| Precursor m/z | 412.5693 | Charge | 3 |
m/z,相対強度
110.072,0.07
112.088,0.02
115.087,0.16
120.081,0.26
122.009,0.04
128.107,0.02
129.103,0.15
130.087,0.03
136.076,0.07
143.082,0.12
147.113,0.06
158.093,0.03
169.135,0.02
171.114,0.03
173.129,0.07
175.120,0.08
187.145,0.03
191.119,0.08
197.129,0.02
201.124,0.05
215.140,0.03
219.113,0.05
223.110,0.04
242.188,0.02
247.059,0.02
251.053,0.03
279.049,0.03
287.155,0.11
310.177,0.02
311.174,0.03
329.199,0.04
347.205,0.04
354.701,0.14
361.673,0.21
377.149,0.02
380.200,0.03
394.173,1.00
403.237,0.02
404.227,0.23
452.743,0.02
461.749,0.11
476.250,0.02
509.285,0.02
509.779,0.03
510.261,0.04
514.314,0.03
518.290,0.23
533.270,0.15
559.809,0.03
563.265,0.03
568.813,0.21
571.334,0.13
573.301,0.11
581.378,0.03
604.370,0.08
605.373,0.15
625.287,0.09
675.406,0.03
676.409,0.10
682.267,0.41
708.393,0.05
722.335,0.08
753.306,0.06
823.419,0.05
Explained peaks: 175.120 -> y1, 329.199 -> y3, 514.314 -> y5, 571.334 -> y6, 708.393 -> y7, 354.701 -> y7 2+, 823.419 -> y8, 461.749 -> y9 2+, 518.290 -> y10 2+, 568.813 -> y11 2+, 201.124 -> b2, 158.093 -> y1-NH3, 452.743 -> y9-H2O 2+, 509.285 -> y10-H2O 2+, 509.779 -> y10-NH3 2+, 559.809 -> y11-H2O 2+, 173.129 -> a2, 110.072 -> immonium H, 112.088 -> immonium R-NH3
Top hit: VTLVDHGGKPGR [0.99]
Modified residues: none | Formula: C53H90N18O16 | Theoretical neutral mass: 1234.6782 Da | Error: +6.3 ppm | Intensity explained: 24% | Bonds covered: 9 of 11 | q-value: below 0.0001 | Source protein: HI0933 family protein (DVU_2234, Q729W3) | Residues: 30-41 | Observed mass: 1234.686 Da | Residues whose order the peaks leave open: G8-K9, P10-G11

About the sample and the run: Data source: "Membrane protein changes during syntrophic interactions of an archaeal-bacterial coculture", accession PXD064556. The study covers Nitratidesulfovibrio vulgaris str. Hildenborough and Methanococcus maripaludis S2. Sample conditions: material: whole cells; medium: CCMA medium, anaerobic, 37 °C; time: stationary phase. Digest: trypsin. Note that the data were acquired on Orbitrap Exploris 480 with HCD fragmentation.